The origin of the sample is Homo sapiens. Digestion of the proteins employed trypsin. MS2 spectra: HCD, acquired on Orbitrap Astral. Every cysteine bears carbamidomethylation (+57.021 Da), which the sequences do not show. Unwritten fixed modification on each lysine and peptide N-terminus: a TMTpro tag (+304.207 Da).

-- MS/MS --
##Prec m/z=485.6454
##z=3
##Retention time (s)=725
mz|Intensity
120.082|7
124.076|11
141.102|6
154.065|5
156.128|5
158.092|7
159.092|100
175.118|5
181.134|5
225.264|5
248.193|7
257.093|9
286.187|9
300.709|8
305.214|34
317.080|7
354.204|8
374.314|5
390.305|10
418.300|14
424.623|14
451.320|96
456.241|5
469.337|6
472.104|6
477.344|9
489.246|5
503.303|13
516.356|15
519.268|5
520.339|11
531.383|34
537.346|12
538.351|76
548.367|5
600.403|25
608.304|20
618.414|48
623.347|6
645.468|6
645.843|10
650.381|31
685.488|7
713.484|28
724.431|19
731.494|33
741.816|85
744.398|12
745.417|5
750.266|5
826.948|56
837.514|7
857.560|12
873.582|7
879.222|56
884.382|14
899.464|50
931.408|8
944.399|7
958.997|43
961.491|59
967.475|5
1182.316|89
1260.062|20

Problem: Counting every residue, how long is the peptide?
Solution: It has 7 residues.

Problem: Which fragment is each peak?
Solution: 451.320 y_1 +K, 538.351 y_2 +S, 724.431 y_3 +W, 837.514 y_4 +L, 418.300 b_1 +I, 531.383 b_2 +I, 618.414 b_3 +S, 731.494 b_4 +L, 520.339 y_2-H2O, 354.204 y_3-NH3++, 600.403 b_3-H2O, 713.484 b_4-H2O, 390.305 a_1, 159.092 Imm-W, 305.214 whole tag

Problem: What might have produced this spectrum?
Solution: IISLWSK
Est. probability: 99%
Close rivals: -

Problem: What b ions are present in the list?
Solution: b1, b2, b3 and b4.

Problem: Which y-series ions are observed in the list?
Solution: y1, y2, y3 and y4.